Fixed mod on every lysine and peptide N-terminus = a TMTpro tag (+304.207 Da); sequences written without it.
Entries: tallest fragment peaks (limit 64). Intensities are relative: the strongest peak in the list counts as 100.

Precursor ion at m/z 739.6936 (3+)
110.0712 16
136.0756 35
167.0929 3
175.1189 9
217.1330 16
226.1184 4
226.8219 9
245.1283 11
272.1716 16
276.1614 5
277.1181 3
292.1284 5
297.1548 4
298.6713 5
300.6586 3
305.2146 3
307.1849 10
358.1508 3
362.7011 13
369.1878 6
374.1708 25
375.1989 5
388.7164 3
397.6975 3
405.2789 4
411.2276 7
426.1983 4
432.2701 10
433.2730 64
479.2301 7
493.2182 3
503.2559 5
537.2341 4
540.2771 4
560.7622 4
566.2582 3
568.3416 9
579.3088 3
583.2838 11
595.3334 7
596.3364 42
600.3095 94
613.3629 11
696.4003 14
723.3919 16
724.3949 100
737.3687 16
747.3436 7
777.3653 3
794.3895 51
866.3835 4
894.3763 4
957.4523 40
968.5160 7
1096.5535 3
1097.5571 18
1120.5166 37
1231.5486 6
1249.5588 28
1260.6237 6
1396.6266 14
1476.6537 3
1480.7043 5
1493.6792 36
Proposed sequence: QYQPFEYYGHPQAER (prob. 0.99)
PTMs: only the fixed ones; Formula: C96[13C]7H142N24[15N]2O29; Precursor error: -1.0 ppm; Bonds covered: 13 of 14; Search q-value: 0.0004; Observed mass: 2216.059 Da; Order not shown by the fragments: A13-E14
Fragment annotation: 175.1189 [y1], 375.1989 [y3], 503.2559 [y4], 600.3095 [y5], 300.6586 [y5^2], 737.3687 [y6], 369.1878 [y6^2], 794.3895 [y7], 397.6975 [y7^2], 957.4523 [y8], 479.2301 [y8^2], 1120.5166 [y9], 560.7622 [y9^2], 1249.5588 [y10], 1396.6266 [y11], 1493.6792 [y12], 747.3436 [y12^2], 433.2730 [b1], 596.3364 [b2], 724.3949 [b3], 968.5160 [b5], 1097.5571 [b6], 1260.6237 [b7], 1480.7043 [b9], 583.2838 [y5-NH3], 777.3653 [y7-NH3], 1231.5486 [y10-H2O], 1476.6537 [y12-NH3], 579.3088 [b2-NH3], 405.2789 [a1], 568.3416 [a2], 696.4003 [a3], 217.1330 [internal PF-CO], 226.1184 [internal QP], 245.1283 [internal PF], 277.1181 [internal FE], 292.1284 [internal YQ], 297.1548 [internal PQA], 358.1508 [internal YGH], 374.1708 [internal PFE], 426.1983 [internal PQAE], 537.2341 [internal PFEY], 110.0712 [imm H], 136.0756 [imm Y], 305.2146 [cleaved tag]

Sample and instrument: The digestion used trypsin. Note that the instrument was Orbitrap Fusion Lumos.